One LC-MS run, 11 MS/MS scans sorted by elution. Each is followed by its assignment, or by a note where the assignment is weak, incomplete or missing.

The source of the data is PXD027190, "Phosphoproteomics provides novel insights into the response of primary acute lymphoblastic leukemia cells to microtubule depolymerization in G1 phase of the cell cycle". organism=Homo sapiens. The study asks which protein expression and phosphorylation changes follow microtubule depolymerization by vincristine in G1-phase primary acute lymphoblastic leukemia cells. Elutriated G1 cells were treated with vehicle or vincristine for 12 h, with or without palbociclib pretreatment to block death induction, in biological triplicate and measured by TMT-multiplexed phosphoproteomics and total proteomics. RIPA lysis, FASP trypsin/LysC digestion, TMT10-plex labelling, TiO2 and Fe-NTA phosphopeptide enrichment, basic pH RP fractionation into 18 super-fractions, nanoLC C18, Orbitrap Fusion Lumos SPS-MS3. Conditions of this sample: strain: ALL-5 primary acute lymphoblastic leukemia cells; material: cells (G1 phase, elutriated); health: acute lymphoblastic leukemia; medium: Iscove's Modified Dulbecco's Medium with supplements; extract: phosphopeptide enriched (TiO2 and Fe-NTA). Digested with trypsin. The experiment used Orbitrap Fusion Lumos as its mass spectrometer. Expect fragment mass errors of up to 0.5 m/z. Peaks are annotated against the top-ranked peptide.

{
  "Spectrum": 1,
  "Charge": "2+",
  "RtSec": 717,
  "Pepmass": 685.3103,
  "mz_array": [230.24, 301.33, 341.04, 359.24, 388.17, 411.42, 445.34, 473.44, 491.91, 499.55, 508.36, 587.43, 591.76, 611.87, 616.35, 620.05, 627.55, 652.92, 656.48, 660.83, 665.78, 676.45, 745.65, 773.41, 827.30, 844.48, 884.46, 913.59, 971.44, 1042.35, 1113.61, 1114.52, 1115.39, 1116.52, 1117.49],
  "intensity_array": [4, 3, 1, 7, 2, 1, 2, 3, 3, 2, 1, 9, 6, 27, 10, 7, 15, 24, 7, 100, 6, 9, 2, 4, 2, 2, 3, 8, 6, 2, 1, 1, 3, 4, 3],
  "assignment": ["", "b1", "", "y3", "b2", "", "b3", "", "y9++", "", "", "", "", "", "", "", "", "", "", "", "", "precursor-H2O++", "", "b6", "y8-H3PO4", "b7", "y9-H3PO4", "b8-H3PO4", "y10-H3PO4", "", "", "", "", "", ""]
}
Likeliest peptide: [+229.1629]-ASGPAC[+57.0215]AS[+79.9663]PSR (confidence 90%)
PTMs: a TMT 6/10/11-plex tag on the N-terminus, carbamidomethylation on C6 and phosphorylation on S8; Precursor error: +0.0 ppm; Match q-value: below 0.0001

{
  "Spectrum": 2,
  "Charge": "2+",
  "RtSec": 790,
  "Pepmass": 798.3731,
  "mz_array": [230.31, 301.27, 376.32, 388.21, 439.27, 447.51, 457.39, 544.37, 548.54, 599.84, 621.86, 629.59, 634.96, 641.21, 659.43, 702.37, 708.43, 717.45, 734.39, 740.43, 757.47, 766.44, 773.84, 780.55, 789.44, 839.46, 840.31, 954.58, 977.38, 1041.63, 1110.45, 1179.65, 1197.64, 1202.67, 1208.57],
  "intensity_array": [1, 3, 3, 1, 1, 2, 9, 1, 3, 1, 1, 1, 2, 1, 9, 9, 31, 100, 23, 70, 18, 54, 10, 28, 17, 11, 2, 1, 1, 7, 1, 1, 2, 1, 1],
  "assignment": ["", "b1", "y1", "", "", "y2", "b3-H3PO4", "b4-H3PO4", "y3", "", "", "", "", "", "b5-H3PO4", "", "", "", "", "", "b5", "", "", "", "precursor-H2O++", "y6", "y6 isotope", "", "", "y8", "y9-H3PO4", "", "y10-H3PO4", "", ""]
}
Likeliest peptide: [+229.1629]-ASS[+79.9663]SDM[+15.9949]GSTAK[+229.1629] (confidence 90%) / [+229.1629]-ASSS[+79.9663]DM[+15.9949]GSTAK[+229.1629] (confidence 5%)
Too few site-determining ions to place the modification firmly.
PTMs: a TMT 6/10/11-plex tag on the N-terminus, phosphorylation on S3, oxidation on M6 and a TMT 6/10/11-plex tag on K11; Precursor error: +0.1 ppm; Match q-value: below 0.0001

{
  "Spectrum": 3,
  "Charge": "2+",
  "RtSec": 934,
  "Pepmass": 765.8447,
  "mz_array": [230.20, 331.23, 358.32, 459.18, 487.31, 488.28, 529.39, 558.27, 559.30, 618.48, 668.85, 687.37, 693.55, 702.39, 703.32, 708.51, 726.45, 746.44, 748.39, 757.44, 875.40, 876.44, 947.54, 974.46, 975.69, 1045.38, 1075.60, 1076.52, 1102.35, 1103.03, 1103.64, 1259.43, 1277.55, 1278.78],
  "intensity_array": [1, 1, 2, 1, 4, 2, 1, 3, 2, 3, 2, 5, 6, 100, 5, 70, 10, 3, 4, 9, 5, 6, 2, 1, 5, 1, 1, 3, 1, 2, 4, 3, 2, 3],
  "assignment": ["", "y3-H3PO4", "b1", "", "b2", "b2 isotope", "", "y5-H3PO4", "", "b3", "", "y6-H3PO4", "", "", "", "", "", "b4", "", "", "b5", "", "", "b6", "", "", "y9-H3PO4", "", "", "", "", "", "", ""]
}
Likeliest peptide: [+229.1629]-QEMQEVQS[+79.9663]SR (confidence 50%) / [+229.1629]-QEMQEVQSS[+79.9663]R (confidence 40%)
Too few site-determining ions to place the modification firmly.

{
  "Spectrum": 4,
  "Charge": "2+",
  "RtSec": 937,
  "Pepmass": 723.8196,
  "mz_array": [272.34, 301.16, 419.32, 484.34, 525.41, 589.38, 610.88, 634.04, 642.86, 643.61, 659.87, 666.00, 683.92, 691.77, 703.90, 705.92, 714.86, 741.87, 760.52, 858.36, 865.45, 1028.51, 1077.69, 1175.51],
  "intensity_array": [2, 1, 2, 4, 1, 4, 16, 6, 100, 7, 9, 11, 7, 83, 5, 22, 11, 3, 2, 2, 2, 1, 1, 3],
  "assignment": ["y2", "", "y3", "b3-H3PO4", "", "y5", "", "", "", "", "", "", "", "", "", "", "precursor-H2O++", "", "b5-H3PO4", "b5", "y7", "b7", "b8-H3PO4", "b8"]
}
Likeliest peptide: [+229.1629]-ANS[+79.9663]M[+15.9949]EGLM[+15.9949]PR (confidence 90%)
PTMs: a TMT 6/10/11-plex tag on the N-terminus, phosphorylation on S3, oxidation on M4 and oxidation on M8; Precursor error: -0.0 ppm; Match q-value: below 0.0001

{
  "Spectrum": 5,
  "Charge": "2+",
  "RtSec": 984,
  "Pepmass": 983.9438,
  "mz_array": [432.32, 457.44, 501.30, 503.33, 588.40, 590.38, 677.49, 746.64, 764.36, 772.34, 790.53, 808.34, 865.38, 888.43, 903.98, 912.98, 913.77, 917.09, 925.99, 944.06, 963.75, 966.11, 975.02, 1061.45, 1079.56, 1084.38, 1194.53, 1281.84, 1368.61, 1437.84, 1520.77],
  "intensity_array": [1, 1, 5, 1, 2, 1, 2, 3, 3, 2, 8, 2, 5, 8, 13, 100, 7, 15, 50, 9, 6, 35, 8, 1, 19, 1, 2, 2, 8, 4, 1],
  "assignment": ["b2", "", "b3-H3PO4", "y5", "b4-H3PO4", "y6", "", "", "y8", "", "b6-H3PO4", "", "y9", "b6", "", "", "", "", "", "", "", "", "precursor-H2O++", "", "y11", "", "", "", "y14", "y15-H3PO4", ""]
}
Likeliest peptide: [+229.1629]-TTS[+79.9663]SSDLTTSSSSSGPR (confidence 70%) / [+229.1629]-TTSS[+79.9663]SDLTTSSSSSGPR (confidence 20%)
Too few site-determining ions to place the modification firmly.

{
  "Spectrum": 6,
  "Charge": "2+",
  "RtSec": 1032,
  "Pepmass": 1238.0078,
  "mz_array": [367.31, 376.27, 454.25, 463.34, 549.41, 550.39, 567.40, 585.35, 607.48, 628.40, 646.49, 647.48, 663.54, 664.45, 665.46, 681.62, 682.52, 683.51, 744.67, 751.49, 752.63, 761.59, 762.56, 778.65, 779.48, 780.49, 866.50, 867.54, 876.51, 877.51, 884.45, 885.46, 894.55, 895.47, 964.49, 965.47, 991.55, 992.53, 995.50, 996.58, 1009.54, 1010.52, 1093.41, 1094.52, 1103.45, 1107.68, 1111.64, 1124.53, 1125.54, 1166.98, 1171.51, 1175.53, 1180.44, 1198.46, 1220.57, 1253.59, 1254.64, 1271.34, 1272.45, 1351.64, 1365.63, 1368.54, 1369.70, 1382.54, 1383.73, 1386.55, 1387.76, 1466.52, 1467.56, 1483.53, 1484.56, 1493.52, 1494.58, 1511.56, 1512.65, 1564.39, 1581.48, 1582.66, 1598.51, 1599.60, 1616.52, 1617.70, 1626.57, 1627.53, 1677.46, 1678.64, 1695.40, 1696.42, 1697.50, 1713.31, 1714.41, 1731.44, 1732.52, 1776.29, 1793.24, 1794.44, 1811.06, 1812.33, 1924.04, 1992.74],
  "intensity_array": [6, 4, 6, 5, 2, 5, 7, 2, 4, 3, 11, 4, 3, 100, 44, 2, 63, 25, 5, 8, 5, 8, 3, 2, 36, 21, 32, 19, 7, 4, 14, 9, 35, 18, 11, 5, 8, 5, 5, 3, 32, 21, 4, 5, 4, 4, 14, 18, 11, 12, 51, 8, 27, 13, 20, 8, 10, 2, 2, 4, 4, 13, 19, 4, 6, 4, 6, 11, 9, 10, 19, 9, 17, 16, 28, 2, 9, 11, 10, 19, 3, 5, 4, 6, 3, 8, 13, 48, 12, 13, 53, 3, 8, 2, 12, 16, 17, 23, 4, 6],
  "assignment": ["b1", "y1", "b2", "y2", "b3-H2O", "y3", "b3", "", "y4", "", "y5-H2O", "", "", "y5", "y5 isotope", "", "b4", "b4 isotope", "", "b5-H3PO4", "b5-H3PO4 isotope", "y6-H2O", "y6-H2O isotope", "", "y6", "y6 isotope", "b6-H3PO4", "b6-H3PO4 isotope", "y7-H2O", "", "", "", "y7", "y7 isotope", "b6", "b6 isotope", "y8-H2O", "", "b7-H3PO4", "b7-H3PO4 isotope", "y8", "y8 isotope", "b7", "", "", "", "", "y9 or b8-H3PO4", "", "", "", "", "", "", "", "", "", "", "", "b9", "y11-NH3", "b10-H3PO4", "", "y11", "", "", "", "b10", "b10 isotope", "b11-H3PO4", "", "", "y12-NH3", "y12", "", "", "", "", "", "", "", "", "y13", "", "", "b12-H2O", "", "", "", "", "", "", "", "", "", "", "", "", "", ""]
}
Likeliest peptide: [+229.1629]-HSLDS[+79.9663]DEEEDDDDGGSSK[+229.1629] (confidence 99%)
PTMs: a TMT 6/10/11-plex tag on the N-terminus, phosphorylation on S5 and a TMT 6/10/11-plex tag on K18; Precursor error: -0.1 ppm; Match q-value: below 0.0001

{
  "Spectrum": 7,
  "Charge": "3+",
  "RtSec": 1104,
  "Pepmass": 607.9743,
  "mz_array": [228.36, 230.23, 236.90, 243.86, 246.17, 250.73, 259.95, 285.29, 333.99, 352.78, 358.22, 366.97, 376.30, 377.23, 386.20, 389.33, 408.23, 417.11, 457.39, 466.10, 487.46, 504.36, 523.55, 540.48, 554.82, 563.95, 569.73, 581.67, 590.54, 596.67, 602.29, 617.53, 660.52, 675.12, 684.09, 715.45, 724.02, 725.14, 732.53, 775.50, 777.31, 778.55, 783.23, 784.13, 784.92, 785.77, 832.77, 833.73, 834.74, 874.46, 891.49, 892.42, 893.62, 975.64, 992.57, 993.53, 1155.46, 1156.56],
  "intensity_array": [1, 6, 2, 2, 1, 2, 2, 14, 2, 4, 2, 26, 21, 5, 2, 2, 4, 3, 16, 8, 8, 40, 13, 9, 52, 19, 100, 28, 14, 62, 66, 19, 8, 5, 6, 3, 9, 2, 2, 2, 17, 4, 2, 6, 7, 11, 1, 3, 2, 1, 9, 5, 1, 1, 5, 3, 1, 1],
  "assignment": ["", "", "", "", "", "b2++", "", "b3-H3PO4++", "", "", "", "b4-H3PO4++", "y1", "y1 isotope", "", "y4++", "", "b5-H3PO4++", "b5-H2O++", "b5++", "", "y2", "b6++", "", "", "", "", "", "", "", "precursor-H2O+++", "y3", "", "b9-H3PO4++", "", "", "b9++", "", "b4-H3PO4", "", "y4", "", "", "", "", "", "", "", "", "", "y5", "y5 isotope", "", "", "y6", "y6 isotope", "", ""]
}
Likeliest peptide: [+229.1629]-RNS[+79.9663]YTNC[+57.0215]LQK[+229.1629] (confidence 99%)
PTMs: a TMT 6/10/11-plex tag on the N-terminus, phosphorylation on S3, carbamidomethylation on C7 and a TMT 6/10/11-plex tag on K10; Precursor error: +0.0 ppm; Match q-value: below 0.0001

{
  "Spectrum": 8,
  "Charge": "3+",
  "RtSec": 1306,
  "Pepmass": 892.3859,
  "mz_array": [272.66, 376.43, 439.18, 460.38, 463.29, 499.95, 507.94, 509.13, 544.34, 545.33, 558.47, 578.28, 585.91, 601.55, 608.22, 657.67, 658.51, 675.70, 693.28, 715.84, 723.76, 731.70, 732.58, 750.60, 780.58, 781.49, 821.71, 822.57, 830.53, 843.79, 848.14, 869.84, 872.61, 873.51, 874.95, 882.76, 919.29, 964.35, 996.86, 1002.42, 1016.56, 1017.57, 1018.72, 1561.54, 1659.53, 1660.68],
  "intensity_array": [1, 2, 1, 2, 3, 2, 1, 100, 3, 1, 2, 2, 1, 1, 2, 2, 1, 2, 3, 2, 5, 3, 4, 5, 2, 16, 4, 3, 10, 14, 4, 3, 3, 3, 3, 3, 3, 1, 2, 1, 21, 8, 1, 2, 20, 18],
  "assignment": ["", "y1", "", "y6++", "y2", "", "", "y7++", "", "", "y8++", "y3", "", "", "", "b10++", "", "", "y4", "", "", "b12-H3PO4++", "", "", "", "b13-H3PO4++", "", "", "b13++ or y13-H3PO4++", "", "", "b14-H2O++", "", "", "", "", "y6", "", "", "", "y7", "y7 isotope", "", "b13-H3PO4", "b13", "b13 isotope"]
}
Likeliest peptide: [+229.1629]-GSSEQAES[+79.9663]DNMDVPPEDDSK[+229.1629] (confidence 30%) / [+229.1629]-GSS[+79.9663]EQAESDNMDVPPEDDSK[+229.1629] (confidence 30%) / [+229.1629]-GS[+79.9663]SEQAESDNMDVPPEDDSK[+229.1629] (confidence 25%)
Too few site-determining ions to place the modification firmly.

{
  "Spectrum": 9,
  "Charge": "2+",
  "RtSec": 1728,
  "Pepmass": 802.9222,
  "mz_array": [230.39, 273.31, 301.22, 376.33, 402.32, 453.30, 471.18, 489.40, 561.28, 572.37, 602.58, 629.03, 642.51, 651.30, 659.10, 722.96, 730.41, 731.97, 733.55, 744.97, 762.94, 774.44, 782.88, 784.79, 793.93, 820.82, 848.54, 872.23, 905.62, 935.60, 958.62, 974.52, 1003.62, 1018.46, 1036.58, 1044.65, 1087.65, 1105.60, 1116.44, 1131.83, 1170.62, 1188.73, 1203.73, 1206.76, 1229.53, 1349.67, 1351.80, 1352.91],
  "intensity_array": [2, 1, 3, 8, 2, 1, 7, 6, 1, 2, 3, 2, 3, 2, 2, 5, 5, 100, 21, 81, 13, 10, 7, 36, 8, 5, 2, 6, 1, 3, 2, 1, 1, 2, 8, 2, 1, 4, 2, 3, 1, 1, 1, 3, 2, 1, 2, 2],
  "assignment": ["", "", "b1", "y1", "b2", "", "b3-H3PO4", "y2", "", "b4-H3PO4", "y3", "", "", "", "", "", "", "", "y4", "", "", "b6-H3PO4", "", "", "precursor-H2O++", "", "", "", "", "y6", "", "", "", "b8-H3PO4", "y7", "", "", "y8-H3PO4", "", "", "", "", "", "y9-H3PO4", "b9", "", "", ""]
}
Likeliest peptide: [+229.1629]-ATS[+79.9663]TSDMLLK[+229.1629] (confidence 99%)
PTMs: a TMT 6/10/11-plex tag on the N-terminus, phosphorylation on S3 and a TMT 6/10/11-plex tag on K10; Precursor error: +0.0 ppm

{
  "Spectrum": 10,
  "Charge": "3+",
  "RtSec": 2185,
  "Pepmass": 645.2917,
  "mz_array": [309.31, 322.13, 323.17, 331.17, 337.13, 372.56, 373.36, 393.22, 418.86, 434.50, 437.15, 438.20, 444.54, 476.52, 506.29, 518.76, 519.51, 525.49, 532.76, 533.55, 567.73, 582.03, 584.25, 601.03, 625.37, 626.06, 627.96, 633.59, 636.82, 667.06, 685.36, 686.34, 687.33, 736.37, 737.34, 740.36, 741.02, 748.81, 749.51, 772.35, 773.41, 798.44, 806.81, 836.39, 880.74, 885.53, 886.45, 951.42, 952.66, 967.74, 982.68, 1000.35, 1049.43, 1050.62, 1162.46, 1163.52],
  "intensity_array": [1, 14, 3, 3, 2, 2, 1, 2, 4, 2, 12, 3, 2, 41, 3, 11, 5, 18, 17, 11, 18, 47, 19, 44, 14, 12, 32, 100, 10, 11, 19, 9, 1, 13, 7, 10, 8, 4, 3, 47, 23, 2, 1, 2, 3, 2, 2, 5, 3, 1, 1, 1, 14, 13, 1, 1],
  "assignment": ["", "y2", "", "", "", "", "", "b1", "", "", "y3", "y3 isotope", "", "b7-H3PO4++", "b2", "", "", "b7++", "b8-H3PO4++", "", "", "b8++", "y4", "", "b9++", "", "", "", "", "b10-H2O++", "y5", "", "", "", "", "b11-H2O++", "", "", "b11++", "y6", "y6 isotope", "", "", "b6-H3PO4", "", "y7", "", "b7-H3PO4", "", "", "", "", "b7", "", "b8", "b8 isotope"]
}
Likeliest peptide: [+229.1629]-YLGGS[+79.9663]M[+15.9949]DLSTFDFR (confidence 99%)
PTMs: a TMT 6/10/11-plex tag on the N-terminus, phosphorylation on S5 and oxidation on M6; Precursor error: +0.1 ppm; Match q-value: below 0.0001

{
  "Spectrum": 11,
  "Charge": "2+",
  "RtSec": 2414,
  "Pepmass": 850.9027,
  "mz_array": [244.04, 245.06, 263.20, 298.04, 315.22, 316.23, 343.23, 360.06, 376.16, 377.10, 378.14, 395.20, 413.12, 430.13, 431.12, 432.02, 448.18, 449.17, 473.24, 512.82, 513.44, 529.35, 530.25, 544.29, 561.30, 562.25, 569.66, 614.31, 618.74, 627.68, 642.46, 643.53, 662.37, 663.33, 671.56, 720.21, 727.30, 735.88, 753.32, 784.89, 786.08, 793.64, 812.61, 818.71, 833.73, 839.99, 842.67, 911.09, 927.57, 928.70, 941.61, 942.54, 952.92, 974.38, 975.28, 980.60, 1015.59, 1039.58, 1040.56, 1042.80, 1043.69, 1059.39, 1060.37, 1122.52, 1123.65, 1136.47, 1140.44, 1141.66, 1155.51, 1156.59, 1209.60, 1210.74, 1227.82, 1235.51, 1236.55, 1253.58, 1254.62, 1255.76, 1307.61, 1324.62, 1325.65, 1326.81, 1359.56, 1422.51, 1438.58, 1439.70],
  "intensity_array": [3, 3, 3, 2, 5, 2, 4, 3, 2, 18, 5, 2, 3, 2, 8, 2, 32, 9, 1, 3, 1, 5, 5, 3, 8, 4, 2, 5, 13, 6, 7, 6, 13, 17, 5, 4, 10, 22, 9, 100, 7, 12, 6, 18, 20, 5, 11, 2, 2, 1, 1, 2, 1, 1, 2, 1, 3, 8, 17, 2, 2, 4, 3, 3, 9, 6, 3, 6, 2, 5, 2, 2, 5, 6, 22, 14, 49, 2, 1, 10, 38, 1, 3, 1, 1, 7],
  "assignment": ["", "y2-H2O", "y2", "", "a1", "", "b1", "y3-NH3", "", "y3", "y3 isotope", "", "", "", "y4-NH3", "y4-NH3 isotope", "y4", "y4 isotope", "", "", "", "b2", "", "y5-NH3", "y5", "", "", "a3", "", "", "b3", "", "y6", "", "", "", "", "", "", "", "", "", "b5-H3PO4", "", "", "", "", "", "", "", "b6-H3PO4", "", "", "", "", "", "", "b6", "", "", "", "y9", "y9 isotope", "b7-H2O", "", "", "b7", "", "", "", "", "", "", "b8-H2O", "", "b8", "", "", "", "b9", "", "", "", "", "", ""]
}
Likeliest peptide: [+229.1629]-IWLS[+79.9663]TETLANED (confidence 85%) / [+229.1629]-IWLST[+79.9663]ETLANED (confidence 15%)
Too few site-determining ions to place the modification firmly.
PTMs: a TMT 6/10/11-plex tag on the N-terminus and phosphorylation on S4; Precursor error: -0.0 ppm; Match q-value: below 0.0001